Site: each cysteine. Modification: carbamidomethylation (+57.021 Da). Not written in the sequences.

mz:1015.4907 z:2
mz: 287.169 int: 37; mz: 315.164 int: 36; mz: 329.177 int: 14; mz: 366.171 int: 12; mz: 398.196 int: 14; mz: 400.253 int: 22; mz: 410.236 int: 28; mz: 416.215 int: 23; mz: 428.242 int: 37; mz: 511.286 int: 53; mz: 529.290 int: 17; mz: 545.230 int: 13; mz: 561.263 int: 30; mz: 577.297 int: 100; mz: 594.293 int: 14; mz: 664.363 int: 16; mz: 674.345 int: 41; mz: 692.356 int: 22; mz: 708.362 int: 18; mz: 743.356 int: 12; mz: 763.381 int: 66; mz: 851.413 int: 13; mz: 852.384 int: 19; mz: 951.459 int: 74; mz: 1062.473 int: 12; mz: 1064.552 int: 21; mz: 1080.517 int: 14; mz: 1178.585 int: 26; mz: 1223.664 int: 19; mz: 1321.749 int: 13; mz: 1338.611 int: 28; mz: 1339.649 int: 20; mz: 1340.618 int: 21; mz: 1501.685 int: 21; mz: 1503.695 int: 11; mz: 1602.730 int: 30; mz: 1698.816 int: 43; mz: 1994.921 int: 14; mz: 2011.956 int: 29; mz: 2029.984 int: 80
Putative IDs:
1. TGGVLTYCNLTSWGELMK: 99%
Formula: C89H140N22O28S2 | Calculated mass: 2028.9649 Da
Assigned peaks: 577.297 y5+, 763.381 y6+ +W, 951.459 y8+ +TS, 1064.552 y9+ +L, 1178.585 y10+ +N, 1338.611 y11+ +C, 1501.685 y12+ +Y, 1602.730 y13+ +T, 315.164 b4+, 428.242 b5+ +L, 529.290 b6+ +T, 692.356 b7+ +Y, 852.384 b8+ +C, 1698.816 y14-NH3+, 410.236 b5-H2O+, 511.286 b6-H2O+, 674.345 b7-H2O+, 1062.473 b10-NH3+, 287.169 a4+, 400.253 a5+, 664.363 a7+, 416.215 internal NLTS

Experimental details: The biological source of the sample is Mus musculus. Sample conditions: material: sperm from caudal epididymis; time: 8 weeks old; multiplexed genotypes: Tmem232 knockout and wild type. For digestion, trypsin was used. For these measurements the instrument was timsTOF Pro. Processing: isotope clusters collapsed and converted to charge 1; other peaks left as measured.